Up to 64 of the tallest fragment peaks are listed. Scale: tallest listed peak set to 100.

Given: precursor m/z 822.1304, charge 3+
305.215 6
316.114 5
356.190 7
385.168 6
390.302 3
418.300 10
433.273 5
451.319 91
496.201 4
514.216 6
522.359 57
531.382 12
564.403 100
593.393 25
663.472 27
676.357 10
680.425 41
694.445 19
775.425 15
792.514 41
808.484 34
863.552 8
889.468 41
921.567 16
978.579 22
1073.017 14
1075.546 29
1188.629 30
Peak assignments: 451.319 y1 | 522.359 y2 | 680.425 y4 | 889.468 b5 | 808.484 y5 | 1188.629 b7 | 1075.546 b6 | 593.393 y3 | 921.567 y6 | 775.425 b4 | 676.357 b3 | 356.190 LGQG internal | 305.215 whole tag | 433.273 b1
Interpretation: [TMTpro]-QQDVNWLGQGLIQSAAK[TMTpro]
Match probability: 0.99
Modified residues: a TMTpro tag on the N-terminus and a TMTpro tag on K17
Mass error: -1.5 ppm
Intensity explained: 59%
Bonds covered: 12 of 16
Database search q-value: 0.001
From protein: Dystonin (DST, Q03001)
Protein positions: 5339-5355
Observed mass: 2463.369 Da
Order taken from the database: Q2-D3, G8-L11

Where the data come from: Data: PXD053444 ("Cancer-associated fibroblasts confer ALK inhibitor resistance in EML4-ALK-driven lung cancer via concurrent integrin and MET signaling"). The sample derives from Homo sapiens. The study asks how cancer-associated fibroblasts make EML4-ALK-driven non-small cell lung cancer cells resistant to ALK kinase inhibitors. Cell-type-specific labelling with amino acid precursors (CTAP) was combined with TMTpro 16-plex expression proteomics to compare cancer cells in monoculture and in coculture with fibroblasts, treated with vehicle (DMSO) or an ALK inhibitor, with 4 replicates each. All runs here are high-pH fractions of one multiplexed pool. Sample conditions: run type: fraction series; extract: whole proteome (no phospho-enrichment); tmt channels: vehicle (DMSO) or ALK inhibitor (AL1), monoculture or coculture with fibroblasts, 4 replicates each; fraction: 20. Protease used: trypsin. The spectra were recorded on Q Exactive.